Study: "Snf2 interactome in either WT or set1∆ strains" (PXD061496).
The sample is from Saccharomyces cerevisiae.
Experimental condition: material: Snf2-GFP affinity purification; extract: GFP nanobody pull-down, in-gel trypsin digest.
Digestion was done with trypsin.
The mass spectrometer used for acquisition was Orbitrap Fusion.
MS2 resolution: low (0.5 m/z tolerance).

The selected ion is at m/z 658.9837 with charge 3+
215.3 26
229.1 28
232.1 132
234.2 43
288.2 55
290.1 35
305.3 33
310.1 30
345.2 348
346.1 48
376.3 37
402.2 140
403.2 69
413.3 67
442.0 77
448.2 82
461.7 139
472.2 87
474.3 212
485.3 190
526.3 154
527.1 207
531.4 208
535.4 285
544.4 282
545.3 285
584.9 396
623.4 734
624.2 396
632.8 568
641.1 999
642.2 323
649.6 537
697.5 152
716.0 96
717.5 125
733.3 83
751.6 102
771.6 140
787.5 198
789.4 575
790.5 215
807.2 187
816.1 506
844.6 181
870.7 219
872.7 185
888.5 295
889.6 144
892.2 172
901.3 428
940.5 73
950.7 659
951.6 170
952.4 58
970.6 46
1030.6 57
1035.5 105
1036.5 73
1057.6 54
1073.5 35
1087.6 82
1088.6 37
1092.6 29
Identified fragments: -
Call: not identified
Measured neutral mass: 1973.929 Da